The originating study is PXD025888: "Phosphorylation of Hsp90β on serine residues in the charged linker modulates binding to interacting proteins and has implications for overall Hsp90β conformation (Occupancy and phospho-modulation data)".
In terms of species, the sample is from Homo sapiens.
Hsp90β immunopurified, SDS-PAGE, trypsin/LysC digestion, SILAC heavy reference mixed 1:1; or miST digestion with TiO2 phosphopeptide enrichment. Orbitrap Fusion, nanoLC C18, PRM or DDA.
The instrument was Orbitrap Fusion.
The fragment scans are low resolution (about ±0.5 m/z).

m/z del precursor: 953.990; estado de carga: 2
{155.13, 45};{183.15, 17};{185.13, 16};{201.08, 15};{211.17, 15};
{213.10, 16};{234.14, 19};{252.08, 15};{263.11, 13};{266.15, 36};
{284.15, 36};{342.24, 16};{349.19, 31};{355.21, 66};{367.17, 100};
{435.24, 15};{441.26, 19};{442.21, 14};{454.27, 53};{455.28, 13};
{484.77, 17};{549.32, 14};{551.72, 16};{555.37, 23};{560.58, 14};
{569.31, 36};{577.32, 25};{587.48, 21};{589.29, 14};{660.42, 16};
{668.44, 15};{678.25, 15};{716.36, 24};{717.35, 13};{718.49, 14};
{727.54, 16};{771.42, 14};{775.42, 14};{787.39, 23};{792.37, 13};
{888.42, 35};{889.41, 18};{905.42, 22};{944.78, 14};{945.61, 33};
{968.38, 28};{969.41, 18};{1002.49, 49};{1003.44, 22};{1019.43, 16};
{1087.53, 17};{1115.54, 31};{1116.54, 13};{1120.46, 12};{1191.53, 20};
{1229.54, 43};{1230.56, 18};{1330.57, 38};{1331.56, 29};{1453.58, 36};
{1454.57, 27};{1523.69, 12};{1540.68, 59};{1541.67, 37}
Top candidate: K(+8)DDPLTNLNTAFDVAEK(+8)
Est. probability: 99%
Next best: nothing close
Modifications: a heavy SILAC label on K1 and a heavy SILAC label on K17; Chemical formula: C70[13C]12H131N17[15N]4O30; Calculated monoisotopic mass: 1905.9655 Da; Explained intensity: 74%; Bonds covered: 14 of 16; Protein: Alpha-actinin-1 (ACTN1, P12814); Precursor neutral mass: 1905.965 Da
Labelled peaks:
y1	155.13
b2-H2O	234.14
b2	252.08
y2-H2O	266.15
y2	284.15
b3-H2O	349.19
y3	355.21
b3	367.17
y4	454.27
y4 M+1	455.28
a5	549.32
y5	569.31
b5	577.32
b6-H2O	660.42
b6	678.25
y6	716.36
y6 M+1	717.35
b13^2	727.54
b7-NH3	775.42
y7	787.39
b7	792.37
y8	888.42
y8 M+1	889.41
b8	905.42
p-H2O^2	944.78
y9	1002.49
y9 M+1	1003.44
b9	1019.43
y10	1115.54
y10 M+1	1116.54
b10	1120.46
b11	1191.53
y11	1229.54
y11 M+1	1230.56
y12	1330.57
y12 M+1	1331.56
b13	1453.58
b13 M+1	1454.57
y14	1540.68
y14 M+1	1541.67